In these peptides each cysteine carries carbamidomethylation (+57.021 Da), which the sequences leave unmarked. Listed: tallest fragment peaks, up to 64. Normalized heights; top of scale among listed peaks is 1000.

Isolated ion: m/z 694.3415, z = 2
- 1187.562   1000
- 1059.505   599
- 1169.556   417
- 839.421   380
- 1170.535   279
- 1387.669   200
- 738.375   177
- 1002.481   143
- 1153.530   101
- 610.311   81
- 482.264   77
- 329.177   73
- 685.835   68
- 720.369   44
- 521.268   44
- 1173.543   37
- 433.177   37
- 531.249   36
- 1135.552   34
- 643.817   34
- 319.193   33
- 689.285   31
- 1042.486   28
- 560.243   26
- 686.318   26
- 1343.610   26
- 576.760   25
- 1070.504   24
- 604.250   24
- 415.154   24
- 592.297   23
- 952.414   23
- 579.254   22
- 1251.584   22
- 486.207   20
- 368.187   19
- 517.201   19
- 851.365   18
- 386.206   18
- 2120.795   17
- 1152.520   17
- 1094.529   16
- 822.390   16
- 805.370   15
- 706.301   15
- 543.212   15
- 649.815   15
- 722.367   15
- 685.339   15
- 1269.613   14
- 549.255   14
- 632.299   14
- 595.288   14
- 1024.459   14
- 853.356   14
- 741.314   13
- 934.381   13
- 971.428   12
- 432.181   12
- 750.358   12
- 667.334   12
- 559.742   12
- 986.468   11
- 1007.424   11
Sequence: TVQGYTQQYTAK
Conf.: near certain
Explained intensity: 83%
Taxon: Periconia digitata
Measured neutral mass: 1386.668 Da
Peak assignments: 319.19 -> y3 | 482.26 -> y4 | 610.31 -> y5 | 738.38 -> y6 | 839.42 -> y7 | 1002.48 -> y8 | 1059.51 -> y9 | 1187.56 -> y10 | 643.82 -> y11++ | 329.18 -> b3 | 386.21 -> b4 | 549.26 -> b5 | 1170.54 -> b10 | 592.30 -> y5-H2O | 720.37 -> y6-H2O | 822.39 -> y7-NH3 | 1042.49 -> y9-NH3 | 1169.56 -> y10-H2O | 1269.61 -> y11-NH3 | 368.19 -> b4-H2O | 531.25 -> b5-H2O | 632.30 -> b6-H2O | 1152.52 -> b10-H2O | 521.27 -> a5 | 685.34 -> precursor-H2O++ | 685.84 -> precursor-NH3++ | 1387.67 -> precursor

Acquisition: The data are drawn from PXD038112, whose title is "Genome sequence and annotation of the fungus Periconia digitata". The material is from Periconia digitata. Sample conditions: strain: Y3 (CNCM I-4278); material: mycelium. Protein cleavage by trypsin. Instrument | timsTOF Pro.